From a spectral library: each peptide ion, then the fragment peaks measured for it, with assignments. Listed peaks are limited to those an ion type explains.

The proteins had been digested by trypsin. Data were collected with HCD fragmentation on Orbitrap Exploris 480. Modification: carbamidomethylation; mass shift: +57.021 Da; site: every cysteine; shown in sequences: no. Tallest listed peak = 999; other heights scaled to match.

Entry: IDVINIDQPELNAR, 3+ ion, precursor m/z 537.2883
158.091 41 = y1-NH3
175.118 162 = y1
185.164 95 = int. VI-CO
187.107 130 = int. DV-CO
199.106 95 = int. PE-CO
200.138 138 = int. IN-CO
201.122 138 = a2
213.158 49 = int. VI
215.102 76 = int. DV
227.102 109 = int. PE
228.133 264 = int. IN
229.116 245 = b2
244.092 82 = int. DQ
246.153 56 = y2
327.201 67 = int. VIN
328.185 372 = b3
350.191 246 = y6^2
360.195 119 = y3
405.214 83 = y7-H2O^2
413.274 46 = a4
441.269 69 = b4
442.224 109 = int. DVIN
456.245 95 = int. INID
473.280 351 = y4
555.312 171 = b5
584.313 80 = y5-H2O
602.321 274 = y5
668.396 61 = b6
682.354 43 = y6-NH3
699.374 999 = y6
810.407 177 = y7-NH3
827.432 114 = y7
925.438 38 = y8-NH3
942.459 117 = y8
1169.586 37 = y10
Match confidence: near certain

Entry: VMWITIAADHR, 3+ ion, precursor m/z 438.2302
110.071 37 = imm H
156.592 27 = y2^2
157.107 19 = y1-H2O
159.091 543 = imm W
175.118 203 = y1
187.143 197 = int. IT-CO
197.128 32 = int. IT-H2O
203.120 637 = a2
215.138 98 = int. IT
231.115 100 = b2
272.174 536 = int. WI-CO
285.142 52 = y5^2
286.174 22 = int. TIA
290.131 225 = int. MW-CO
294.166 37 = y2-H2O
295.149 39 = y2-NH3
300.169 107 = int. WI
312.176 999 = y2
318.125 192 = int. MW
341.683 40 = y6^2
383.207 69 = int. WIT-H2O
392.208 29 = y7^2
401.216 56 = int. WIT
417.194 32 = b3
427.201 70 = y3
448.745 21 = y8^2
481.214 19 = y4-NH3
498.240 164 = y4
533.276 60 = y9-NH3^2
552.254 37 = y5-NH3
569.275 434 = y5
682.358 230 = y6
765.395 35 = y7-H2O
766.384 50 = y7-NH3
783.406 717 = y7
896.489 183 = y8
Match confidence: near certain

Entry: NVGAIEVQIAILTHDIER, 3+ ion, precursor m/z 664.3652
157.132 30 = int. AI-CO
175.118 62 = y1
185.128 42 = int. AI
186.123 999 = a2
197.091 31 = b2-NH3
197.127 29 = int. LT-H2O
214.117 318 = b2
214.154 31 = int. QI-CO
215.138 31 = int. LT
228.133 93 = int. VQ
242.148 115 = int. QI
243.132 137 = int. IE
271.139 118 = b3
314.171 35 = int. AIE
339.165 69 = int. EVQ-H2O
341.216 35 = int. VQI
342.178 51 = b4
357.174 106 = int. EVQ
371.189 131 = int. GAIE
417.244 75 = y3
470.258 90 = int. IEVQ
532.269 52 = y4
534.294 36 = y9^2
590.836 32 = y10^2
645.857 35 = y11-H2O^2
646.357 58 = y11-NH3^2
669.329 100 = y5
704.397 67 = y12^2
768.919 30 = y13^2
769.419 37 = y13^2 13C
770.374 218 = y6
825.460 26 = y14^2
883.459 269 = y7
889.498 45 = y16^2
996.540 230 = y8
1067.579 445 = y9
1180.663 226 = y10
1291.696 51 = y11-NH3
1308.719 201 = y11
1407.795 67 = y12
Match confidence: near certain

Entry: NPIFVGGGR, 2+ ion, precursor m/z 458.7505
112.086 27 = imm R-NH3
120.080 117 = imm F
158.092 49 = y1-NH3
175.118 206 = y1
212.102 22 = b2
232.139 50 = y2
289.160 999 = y3
308.159 37 = b3-NH3
325.185 32 = b3
346.181 81 = y4
445.248 70 = y5
592.316 187 = y6
705.402 49 = y7
Match confidence: near certain

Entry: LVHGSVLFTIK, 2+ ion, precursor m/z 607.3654
110.071 999 = imm H
120.080 596 = imm F
129.102 786 = y1-H2O
130.086 375 = y1-NH3
147.112 721 = y1
185.163 308 = a2
187.144 100 = int. TI-CO
195.088 145 = int. HG
213.159 74 = b2
215.138 74 = int. TI
237.134 68 = int. VH
260.196 157 = y2
350.217 190 = b3
361.245 97 = y3
492.284 88 = y9-H2O^2
494.272 121 = b5
501.290 867 = y9^2
508.310 62 = y4
593.341 62 = b6
706.420 89 = b7
807.493 102 = y7
864.517 406 = y8
936.524 82 = b9-H2O
1001.579 158 = y9
Match confidence: near certain